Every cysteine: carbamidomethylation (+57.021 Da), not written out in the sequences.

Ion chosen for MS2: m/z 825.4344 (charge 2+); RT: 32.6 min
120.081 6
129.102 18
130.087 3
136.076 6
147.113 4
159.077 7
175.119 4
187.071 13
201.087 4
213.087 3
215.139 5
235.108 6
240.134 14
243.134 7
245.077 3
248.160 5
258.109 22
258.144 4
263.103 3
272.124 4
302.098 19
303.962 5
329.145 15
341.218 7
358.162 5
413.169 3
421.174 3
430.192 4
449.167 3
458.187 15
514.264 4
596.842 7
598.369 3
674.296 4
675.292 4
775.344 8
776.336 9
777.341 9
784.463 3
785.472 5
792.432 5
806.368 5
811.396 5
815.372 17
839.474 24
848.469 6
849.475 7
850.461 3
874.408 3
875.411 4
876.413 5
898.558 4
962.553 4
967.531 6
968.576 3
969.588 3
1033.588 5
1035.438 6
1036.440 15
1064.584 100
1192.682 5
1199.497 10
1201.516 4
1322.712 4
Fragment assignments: a2 at 159.077 | y1 at 175.119 | b2 at 187.071 | internal-AE at 201.087 | internal-EK-H2O at 240.134 | b3 at 258.109 | internal-EK at 258.144 | internal-AAE at 272.124 | b4 at 329.145 | a5 at 430.192 | b5 at 458.187 | y12²⁺ at 596.842 | y5 at 598.369 | b9 at 811.396 | y8 at 839.474 | y10 at 967.531 | y11 at 1064.584 | y12 at 1192.682
Matches:
#1 DAAAEKPGAPGSPLNVR (confident, 99%)
Molecular formula: C70H116N22O24
Theoretical neutral mass: 1648.8533 Da
Explained intensity: 48%
Cleavages seen: 9 of 16
Precursor neutral mass: 1648.854 Da
Order not shown by the fragments: D1-A2, G8-A9, P10-S12, P13-V16

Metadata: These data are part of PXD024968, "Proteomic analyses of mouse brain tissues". Organism: Mus musculus. Digestion protease: trypsin. Setup: Q Exactive HF, HCD.